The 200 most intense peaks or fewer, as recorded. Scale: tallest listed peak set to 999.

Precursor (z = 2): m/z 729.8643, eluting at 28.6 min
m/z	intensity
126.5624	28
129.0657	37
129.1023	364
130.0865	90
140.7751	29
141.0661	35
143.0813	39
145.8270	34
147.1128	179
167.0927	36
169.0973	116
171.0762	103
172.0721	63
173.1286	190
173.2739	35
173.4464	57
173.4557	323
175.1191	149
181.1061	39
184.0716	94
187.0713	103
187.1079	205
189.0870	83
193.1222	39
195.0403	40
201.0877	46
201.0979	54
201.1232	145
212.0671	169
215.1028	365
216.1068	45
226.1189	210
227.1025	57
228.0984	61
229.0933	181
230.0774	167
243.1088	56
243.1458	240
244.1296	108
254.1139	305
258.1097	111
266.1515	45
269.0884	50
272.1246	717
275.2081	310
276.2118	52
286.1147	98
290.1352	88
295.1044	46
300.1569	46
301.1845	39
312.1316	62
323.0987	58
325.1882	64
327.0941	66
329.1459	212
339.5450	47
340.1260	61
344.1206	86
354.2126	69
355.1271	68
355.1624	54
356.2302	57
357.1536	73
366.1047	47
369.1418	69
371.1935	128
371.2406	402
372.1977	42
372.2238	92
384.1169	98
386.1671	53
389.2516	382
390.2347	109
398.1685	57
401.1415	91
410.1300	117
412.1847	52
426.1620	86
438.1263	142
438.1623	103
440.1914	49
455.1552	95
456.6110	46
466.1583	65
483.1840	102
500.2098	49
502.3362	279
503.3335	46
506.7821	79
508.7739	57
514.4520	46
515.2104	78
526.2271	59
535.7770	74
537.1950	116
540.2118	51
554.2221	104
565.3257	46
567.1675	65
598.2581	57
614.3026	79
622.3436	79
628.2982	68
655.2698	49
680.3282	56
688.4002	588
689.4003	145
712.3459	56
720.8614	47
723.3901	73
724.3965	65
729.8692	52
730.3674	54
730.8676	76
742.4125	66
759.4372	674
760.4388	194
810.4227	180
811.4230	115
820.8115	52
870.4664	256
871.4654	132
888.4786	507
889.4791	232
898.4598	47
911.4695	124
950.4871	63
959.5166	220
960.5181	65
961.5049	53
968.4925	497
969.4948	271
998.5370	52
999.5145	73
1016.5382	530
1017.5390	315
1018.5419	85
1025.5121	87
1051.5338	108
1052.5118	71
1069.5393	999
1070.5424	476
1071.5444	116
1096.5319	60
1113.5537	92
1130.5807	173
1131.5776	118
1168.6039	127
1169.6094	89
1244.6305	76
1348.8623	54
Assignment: VDNNGAEAGEINKK (prob. 99%)
Elemental formula: C59H99N19O24; Error: +2.1 ppm; Matched intensity: 50%; Cleavages seen: 12 of 13; Protein match: Fusobacterium outer membrane protein family (HMPREF0397_1154, D5RD69); Protein positions: 638-651; Species: Fusobacterium nucleatum; Precursor neutral mass: 1457.714 Da; Residues the ladder does not order: G9-E10
Matched peaks: 272.1246 internal AEA, 759.4372 y7, 688.4002 y6, 1016.5382 y10, 888.4786 y8, 371.2406 y3-H2O, 389.2516 y3, 215.1028 b2, 129.1023 y1-H2O, 1017.5390 y10 13C, 275.2081 y2, 254.1139 internal AEA-H2O, 502.3362 y4, 870.4664 y8-H2O, 889.4791 y8 13C, 959.5166 y9, 329.1459 b3, 187.1079 a2, 760.4388 y7 13C, 147.1128 y1, 1130.5807 y11, 689.4003 y6 13C, 871.4654 y8-H2O 13C, 371.1935 internal AGEI, 1131.5776 y11 13C, 258.1097 internal GAE, 554.2221 b6-NH3, 483.1840 b5-NH3, 286.1147 internal NNG, 372.2238 y3-NH3, 1113.5537 y11-NH3, 401.1415 internal DNNG, 130.0865 y1-NH3, 344.1206 internal DNN, 426.1620 b4-NH3, 1018.5419 y10 13C2, 614.3026 y12-NH3^2+, 1244.6305 y12, 357.1536 internal NNGA, 999.5145 y10-NH3, 742.4125 y7-NH3, 960.5181 y9 13C, 356.2302 internal INK, 508.7739 y10^2+, 243.1088 internal NGA, 680.3282 y13^2+, 998.5370 y10-H2O, 276.2118 y2 13C, 500.2098 b5, 720.8614 parent-H2O^2+, 300.1569 internal GEI, 216.1068 b2 13C, 372.1977 internal AGEI 13C

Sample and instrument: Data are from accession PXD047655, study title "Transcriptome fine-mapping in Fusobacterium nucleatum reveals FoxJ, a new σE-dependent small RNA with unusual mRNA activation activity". Species: Fusobacterium nucleatum subsp. nucleatum ATCC 23726. Sample conditions: strain: ATCC 23726; material: cells; genome: NZ_CP028109.1. Protease: trypsin. Mass spectrometer: Orbitrap Fusion. Fragmentation method: HCD.